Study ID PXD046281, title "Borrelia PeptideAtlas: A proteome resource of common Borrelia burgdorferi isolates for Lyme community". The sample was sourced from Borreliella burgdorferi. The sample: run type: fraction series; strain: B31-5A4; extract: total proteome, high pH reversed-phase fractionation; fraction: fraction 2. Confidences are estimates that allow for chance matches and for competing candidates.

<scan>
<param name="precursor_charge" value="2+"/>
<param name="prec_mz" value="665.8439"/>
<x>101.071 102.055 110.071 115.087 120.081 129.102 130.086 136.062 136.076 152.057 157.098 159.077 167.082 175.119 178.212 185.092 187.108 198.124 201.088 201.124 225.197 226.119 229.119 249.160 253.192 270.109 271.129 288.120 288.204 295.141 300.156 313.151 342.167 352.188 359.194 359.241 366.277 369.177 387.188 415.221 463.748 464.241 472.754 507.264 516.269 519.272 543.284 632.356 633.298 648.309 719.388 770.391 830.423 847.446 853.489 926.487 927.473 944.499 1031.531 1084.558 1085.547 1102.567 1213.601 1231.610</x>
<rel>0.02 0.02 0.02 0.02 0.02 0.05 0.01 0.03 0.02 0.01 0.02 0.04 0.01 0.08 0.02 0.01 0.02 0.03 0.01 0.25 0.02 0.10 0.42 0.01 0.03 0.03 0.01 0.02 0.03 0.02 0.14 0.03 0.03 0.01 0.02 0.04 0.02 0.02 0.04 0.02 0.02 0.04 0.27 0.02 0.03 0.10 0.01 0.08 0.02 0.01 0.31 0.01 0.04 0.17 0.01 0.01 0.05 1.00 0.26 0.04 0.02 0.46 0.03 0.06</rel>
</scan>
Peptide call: unknown
Observed mass: 1329.673 Da